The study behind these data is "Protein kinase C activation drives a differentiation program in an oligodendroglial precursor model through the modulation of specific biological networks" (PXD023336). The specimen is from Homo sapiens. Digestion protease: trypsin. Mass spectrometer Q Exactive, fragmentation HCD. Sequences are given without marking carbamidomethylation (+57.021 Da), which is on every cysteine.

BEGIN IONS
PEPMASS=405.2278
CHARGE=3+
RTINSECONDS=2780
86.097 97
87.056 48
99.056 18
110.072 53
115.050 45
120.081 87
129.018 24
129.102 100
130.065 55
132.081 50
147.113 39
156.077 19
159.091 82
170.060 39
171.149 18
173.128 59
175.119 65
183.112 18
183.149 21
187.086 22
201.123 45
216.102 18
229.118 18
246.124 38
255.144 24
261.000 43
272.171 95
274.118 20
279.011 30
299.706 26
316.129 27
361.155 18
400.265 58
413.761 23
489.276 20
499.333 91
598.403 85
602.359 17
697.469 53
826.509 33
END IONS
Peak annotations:
175.12	y1
272.17	y2
400.27	y3
499.33	y4
598.40	y5
299.71	y5++
697.47	y6
826.51	y7
413.76	y7++
115.05	b2
255.14	y2-NH3
87.06	a2
201.12	internal-EV-CO
229.12	internal-EV
246.12	internal-SW-CO
274.12	internal-SW
316.13	internal-WE
159.09	imm. W
Top candidate: GGSWEVVVKPR, near certain, 99%
Chemical formula: C55H88N16O15
Monoisotopic mass: 1212.6615 Da
Explained intensity: 50%
Cleavages seen: 8 of 10
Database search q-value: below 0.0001
Protein match: Paraneoplastic antigen-like protein 5 (PNMA5, Q96PV4)
Position in protein: 86-96
Measured neutral mass: 1212.662 Da
Order taken from the database: S3-W4